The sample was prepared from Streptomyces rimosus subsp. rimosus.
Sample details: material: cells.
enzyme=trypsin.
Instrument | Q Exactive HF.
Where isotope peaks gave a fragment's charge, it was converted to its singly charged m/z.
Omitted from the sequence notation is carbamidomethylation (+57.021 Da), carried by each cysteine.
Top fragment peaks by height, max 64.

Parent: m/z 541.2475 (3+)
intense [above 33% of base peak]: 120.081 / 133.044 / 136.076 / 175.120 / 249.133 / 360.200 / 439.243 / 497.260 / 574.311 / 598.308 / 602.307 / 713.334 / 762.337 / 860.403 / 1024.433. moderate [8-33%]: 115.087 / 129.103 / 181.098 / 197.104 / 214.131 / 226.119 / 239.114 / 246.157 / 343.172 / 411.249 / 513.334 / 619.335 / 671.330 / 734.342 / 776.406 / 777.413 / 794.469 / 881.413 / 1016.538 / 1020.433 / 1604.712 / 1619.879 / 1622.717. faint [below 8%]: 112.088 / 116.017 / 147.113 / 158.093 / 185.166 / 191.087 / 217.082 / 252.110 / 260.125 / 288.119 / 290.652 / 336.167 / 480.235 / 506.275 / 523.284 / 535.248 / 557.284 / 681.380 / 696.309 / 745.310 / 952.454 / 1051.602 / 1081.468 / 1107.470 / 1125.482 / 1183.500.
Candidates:
1. GRPQYCFDTHNAR [very high, 99%]
PTMs: only the fixed ones; Calculated mass: 1620.7216 Da; Backbone bonds with an ion: 10 of 12; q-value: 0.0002; Protein: S-(Hydroxymethyl)mycothiol dehydrogenase (SRIMR7_27450, A0ABY3Z6Y7); Species: Streptomyces rimosus
Assignments:
m/z 112.088: imm(R-NH3)
m/z 120.081: imm(F)
m/z 133.044: imm(C(cam))
m/z 136.076: imm(Y)
m/z 158.093: y1-NH3
m/z 175.120: y1
m/z 197.104: b2-NH3
m/z 214.131: b2
m/z 217.082: internal-DT
m/z 226.119: internal-PQ
m/z 239.114: internal-TH
m/z 246.157: y2
m/z 249.133: y4++
m/z 252.110: internal-HN
m/z 290.652: y5-H2O++
m/z 343.172: y3-NH3
m/z 360.200: y3
m/z 411.249: a4
m/z 439.243: b4
m/z 480.235: y4-NH3
m/z 497.260: y4
m/z 535.248: precursor-H2O+++
m/z 574.311: a5
m/z 598.308: y5
m/z 602.307: b5
m/z 696.309: y6-NH3
m/z 713.334: y6
m/z 734.342: a6
m/z 745.310: b6-NH3
m/z 762.337: b6
m/z 860.403: y7
m/z 1020.433: y8
m/z 1024.433: b8
m/z 1107.470: b9-H2O
m/z 1125.482: b9
m/z 1183.500: y9